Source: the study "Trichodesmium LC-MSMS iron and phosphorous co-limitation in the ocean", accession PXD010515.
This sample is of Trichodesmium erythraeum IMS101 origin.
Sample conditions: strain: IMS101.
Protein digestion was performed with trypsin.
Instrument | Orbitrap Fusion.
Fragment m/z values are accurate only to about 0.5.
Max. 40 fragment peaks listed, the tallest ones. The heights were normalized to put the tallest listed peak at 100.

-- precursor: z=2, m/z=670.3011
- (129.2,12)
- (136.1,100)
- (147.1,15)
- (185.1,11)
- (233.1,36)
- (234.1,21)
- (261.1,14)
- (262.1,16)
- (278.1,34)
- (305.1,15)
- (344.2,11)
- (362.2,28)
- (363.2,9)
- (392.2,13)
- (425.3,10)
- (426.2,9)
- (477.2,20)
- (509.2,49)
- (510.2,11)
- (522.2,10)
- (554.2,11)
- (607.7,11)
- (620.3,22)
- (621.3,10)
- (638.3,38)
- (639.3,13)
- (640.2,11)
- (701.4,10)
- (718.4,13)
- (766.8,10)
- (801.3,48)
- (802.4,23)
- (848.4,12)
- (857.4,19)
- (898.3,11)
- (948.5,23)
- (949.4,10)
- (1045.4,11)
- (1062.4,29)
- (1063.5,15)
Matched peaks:
147.1	y1 +K
305.1	y3 +GT
362.2	y4 +G
509.2	y5 +F
638.3	y6 +E
801.3	y7 +Y
948.5	y8 +F
1062.4	y9 +N
278.1	b2 +YN
392.2	b3 +N
344.2	y4-H2O
620.3	y6-H2O
1045.4	y9-NH3
261.1	b2-NH3
522.2	b4-NH3
363.2	y4 13C
510.2	y5 13C
639.3	y6 13C
802.4	y7 13C
949.4	y8 13C
1063.5	y9 13C
Interpretation: YNNFYEFGGTK
P(correct): 99%
PTMs: none
Calculated monoisotopic mass: 1338.5881 Da
Precursor error: -0.3 ppm
Matched intensity: 55%
Species: Trichodesmium erythraeum
Neutral mass: 1338.588 Da